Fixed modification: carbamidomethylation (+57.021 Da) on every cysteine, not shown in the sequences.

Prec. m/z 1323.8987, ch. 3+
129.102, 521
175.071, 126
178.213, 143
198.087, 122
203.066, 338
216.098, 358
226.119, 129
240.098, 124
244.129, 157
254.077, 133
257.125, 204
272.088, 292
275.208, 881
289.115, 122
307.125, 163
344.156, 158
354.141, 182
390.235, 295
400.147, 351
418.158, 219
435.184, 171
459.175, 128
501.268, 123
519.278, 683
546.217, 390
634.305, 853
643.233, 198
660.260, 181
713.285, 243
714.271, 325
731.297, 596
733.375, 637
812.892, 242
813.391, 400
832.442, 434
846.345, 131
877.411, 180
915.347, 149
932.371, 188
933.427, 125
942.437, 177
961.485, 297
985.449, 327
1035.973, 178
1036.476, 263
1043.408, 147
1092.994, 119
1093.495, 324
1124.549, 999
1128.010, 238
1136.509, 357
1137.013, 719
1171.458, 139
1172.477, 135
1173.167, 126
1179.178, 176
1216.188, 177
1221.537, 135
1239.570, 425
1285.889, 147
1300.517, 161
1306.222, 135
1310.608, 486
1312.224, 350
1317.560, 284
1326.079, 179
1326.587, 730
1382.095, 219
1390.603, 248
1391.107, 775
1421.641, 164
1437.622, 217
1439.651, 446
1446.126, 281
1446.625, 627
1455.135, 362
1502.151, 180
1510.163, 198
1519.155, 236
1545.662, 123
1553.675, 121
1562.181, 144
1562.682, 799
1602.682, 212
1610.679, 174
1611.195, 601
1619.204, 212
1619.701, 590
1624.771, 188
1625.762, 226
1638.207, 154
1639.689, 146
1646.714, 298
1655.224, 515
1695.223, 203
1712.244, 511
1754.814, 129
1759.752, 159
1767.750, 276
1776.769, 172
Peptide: no peptide assigned
Measured neutral mass: 3968.674 Da

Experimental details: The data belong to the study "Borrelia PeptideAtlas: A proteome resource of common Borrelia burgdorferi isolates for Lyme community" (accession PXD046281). Organism(s): Borreliella burgdorferi.